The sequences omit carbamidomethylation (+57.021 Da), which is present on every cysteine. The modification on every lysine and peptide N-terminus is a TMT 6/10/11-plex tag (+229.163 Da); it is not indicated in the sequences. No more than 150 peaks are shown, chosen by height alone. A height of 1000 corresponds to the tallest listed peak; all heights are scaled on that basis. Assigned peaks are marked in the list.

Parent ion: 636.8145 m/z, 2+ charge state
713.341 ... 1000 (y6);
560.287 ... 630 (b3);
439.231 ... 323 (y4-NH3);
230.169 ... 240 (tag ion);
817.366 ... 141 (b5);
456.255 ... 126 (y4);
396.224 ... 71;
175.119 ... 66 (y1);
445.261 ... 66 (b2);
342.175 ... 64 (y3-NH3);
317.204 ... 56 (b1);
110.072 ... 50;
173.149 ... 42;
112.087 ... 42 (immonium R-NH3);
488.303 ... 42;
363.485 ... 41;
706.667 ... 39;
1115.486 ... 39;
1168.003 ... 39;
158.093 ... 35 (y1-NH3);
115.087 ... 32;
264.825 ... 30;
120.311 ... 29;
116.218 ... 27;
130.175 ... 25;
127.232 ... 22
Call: SQDPCPPSR
Assignment confidence: 0.99
Modified residues: only the fixed ones
Mass error: +1.0 ppm
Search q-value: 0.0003
Precursor neutral mass: 1271.614 Da
Order not fixed by the main ion series: P4-C5, P6-S8

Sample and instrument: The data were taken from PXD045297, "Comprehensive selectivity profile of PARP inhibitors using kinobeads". Species: Homo sapiens. Experimental condition: material: lysate mix of HEK293, K-562, HepG2 cells and placenta; method: kinobeads pull-down, TMT labelled. Peptides were generated by digestion with trypsin.